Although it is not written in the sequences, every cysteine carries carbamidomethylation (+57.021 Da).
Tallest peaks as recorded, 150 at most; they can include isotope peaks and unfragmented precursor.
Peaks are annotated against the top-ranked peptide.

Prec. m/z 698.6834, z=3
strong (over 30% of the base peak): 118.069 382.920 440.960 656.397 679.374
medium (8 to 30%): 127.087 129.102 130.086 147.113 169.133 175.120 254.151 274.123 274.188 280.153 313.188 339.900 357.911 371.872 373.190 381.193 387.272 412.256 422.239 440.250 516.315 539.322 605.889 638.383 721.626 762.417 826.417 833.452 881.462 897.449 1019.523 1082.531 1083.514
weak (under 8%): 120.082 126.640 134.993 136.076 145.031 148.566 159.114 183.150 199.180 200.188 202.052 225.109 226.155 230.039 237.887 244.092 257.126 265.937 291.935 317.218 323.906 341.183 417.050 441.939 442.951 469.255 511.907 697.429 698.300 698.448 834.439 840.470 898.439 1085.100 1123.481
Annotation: 136.076 (imm. Y), 159.114 (a2), 175.120 (y1), 244.092 (int(ADG)), 254.151 (int(GPV)), 257.126 (int(GGAA)), 274.188 (y2), 313.188 (a4), 341.183 (b4), 387.272 (y3), 412.256 (a5), 422.239 (b5-H2O), 440.250 (b5), 516.315 (y4), 539.322 (b6), 638.383 (b7), 679.374 (y5), 762.417 (y6-CH4SO), 826.417 (y6), 833.452 (y7-CH4SO), 897.449 (y7), 1082.531 (y10)
Interpretation: VSGPVVVADGMGGAAM[Oxidation]YELVR
Confidence in the match: firm
Modified residues: oxidation on M16 | Monoisotopic mass: 2093.0285 Da | Observed mass: 2093.028 Da | Stretches of unproven order: V1-P4, A8-M11, G12-A14

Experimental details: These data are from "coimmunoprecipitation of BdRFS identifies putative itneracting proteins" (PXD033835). The sample was prepared from Brachypodium distachyon. Co-IP eluates run briefly on 12.5% SDS-PAGE, excised as single band, reduced, alkylated, in-gel trypsin digested; nanoLC on C18 PepMap 25 cm, 30 min gradient; Q Exactive HF-X top-15 DDA with HCD. Conditions of this sample: material: leaf; health: healthy; extract: co-immunoprecipitation eluate, in-gel trypsin digest. Cleaved with trypsin. Note that fragments of known charge are reported as if singly charged.